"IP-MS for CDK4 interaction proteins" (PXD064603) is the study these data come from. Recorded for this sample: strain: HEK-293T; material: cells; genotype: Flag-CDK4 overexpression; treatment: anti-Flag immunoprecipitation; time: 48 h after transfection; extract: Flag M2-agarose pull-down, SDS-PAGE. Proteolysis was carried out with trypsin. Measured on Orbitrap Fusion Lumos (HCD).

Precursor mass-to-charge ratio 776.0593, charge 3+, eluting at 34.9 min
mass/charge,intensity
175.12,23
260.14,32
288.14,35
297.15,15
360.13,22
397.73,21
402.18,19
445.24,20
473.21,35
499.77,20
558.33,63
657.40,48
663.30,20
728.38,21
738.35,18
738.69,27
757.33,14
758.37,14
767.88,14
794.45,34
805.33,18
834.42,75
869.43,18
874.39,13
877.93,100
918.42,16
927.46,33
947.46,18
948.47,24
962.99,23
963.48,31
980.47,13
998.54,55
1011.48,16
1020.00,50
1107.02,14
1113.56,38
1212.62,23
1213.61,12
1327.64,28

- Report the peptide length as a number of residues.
  Residues: 21.

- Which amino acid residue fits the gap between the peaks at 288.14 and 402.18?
  The gap comes to 114.04. The residue that fits is asparagine (N), residue mass 114.04.

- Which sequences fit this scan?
  IC[Propionamide]NAVSPDKDVDGFHVINVGR - fairly confident

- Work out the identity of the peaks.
  877.93 (y16²⁺); 834.42 (y15²⁺); 558.33 (y5); 998.54 (y9); 1020.00 (y19²⁺); 657.40 (y6); 1113.56 (y10); 288.14 (b2); 473.21 (b4); 794.45 (y7); 927.46 (y17²⁺); 260.14 (a2); 963.48 (y18²⁺ isotope); 1327.64 (y12); 1212.62 (y11); 175.12 (y1); 962.99 (y18²⁺); 360.13 (int(C[Propionamide]NA)); 728.38 (y13²⁺); 397.73 (y7²⁺); 445.24 (y4); 499.77 (y9²⁺); 402.18 (b3); 738.35 (b7-H2O); 869.43 (y16-NH3²⁺); 1011.48 (y19-NH3²⁺); 1107.02 (y20²⁺)

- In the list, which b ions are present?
  b2, b3 and b4.

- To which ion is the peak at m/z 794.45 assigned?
  It is y7 at m/z 794.45: the last 7 residues (HVINVGR), charge 1+.

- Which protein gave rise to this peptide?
  Bifunctional methylenetetrahydrofolate dehydrogenase/cyclohydrolase, mitochondrial (MTHFD2, P13995), residues 144 to 164.

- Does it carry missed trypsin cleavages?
  Missed cleavages: 1; C-terminal to K9.